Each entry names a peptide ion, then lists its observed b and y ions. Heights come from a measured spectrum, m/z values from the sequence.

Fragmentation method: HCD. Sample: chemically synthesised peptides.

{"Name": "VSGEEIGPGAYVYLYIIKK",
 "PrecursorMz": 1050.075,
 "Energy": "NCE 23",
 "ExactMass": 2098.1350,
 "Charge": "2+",
 "mz": [147.113,187.108,275.208,373.172,388.292,501.376,502.214,615.298,664.439,672.320,714.419,742.929,777.523,799.471,826.394,863.993,897.431,928.514,940.587,957.025,1000.541,1039.655,1060.495,1159.563,1202.718,1273.755,1322.626,1330.777,1427.830,1435.710,1484.851,1597.935,1711.858,1726.978,1824.942],
 "y": [3,1,11,7,11,11,27,45,10,33,4,9,5,17,3,13,12,3,12,21,8,11,6,7,17,4,3,3,62,5,100,17,5,4,4],
 "assignment": ["y1","b2","y2","b4","y3","y4","b5","b6","y5","b7","y12^2+","y13^2+","y6","y14^2+","b9","y15^2+","b10","y16^2+","y7","y17^2+","y18^2+","y8","b11","b12","y9","y10","b13","y11","y12","b14","y13","y14","b16","y15","b17"]}

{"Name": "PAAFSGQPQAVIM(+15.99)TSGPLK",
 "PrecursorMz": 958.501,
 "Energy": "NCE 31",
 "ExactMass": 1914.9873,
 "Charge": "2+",
 "mz": [147.113,169.097,240.134,357.250,387.203,414.271,474.235,501.303,531.256,602.351,629.347,659.315,749.386,862.470,955.463,961.539,1032.576,1054.532,1160.634,1257.687,1385.746,1442.767,1529.799],
 "y": [6,22,42,4,21,8,12,8,5,9,12,34,12,19,4,9,9,5,4,100,4,10,16],
 "assignment": ["y1","b2","b3","y3","b4","y4","b5","y5","b6","y6","y12^2+","b7","y7","y8","b10","y9","y10","b11","y11","y12","y13","y14","y15"]}

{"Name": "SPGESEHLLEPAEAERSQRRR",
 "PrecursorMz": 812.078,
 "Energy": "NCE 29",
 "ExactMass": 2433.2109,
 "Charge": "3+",
 "mz": [175.119,185.092,242.114,331.220,351.710,371.156,429.760,458.188,529.800,587.231,678.366,724.290,742.887,799.430,837.374,855.972,924.501,950.458,989.022,1032.538,1052.506,1079.500,1097.060,1125.570,1130.557,1376.633],
 "y": [95,14,10,5,6,18,25,5,32,13,100,22,27,78,25,49,69,12,17,29,10,33,5,28,57,6],
 "assignment": ["y1","b2","b3","y2","y5^2+","b4","y6^2+","b5","y8^2+","b6","y11^2+","b7","y12^2+","y13^2+","b8","y14^2+","y15^2+","b9","y16^2+","y17^2+","b19^2+","b10","y18^2+","y19^2+","b20^2+","b13"]}

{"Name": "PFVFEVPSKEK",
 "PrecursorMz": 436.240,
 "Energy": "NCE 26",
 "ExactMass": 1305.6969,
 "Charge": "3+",
 "mz": [245.128,276.155,294.671,344.197,344.205,404.250,408.727,482.261,491.265,491.282,531.795,580.803,588.335,605.329,620.308,687.404,719.376,816.446,963.515],
 "y": [15,2,74,29,29,3,1,9,25,25,13,1,100,9,57,4,6,3,3],
 "assignment": ["b2","y2","y5^2+","b3","y6^2+","y3","y7^2+","y8^2+","b4","y4","y9^2+","b10^2+","y5","y10^2+","b5","y6","b6","y7","y8"]}

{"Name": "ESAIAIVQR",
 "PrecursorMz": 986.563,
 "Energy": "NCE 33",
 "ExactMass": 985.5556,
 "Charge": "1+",
 "mz": [175.119,288.119,303.178,401.203,402.246,472.240,515.330,585.324,586.367,684.393,770.488,857.520],
 "y": [92,44,19,45,23,100,12,32,14,10,6,51],
 "assignment": ["y1","b3","y2","b4","y3","b5","y4","b6","y5","b7","y7","y8"]}

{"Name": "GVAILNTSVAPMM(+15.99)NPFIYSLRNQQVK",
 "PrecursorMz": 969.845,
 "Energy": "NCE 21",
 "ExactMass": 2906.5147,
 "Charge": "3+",
 "mz": [147.113,228.134,341.218,454.302,568.345,669.393,756.425,855.493,926.531,991.503,1027.021,1076.556,1120.072,1170.596,1227.617,1284.159],
 "y": [2,21,32,21,8,9,6,10,14,100,85,34,35,19,50,26],
 "assignment": ["y1","b3","b4","b5","b6","b7","b8","b9","b10","y16^2+","y17^2+","y18^2+","y19^2+","y20^2+","y21^2+","y22^2+"]}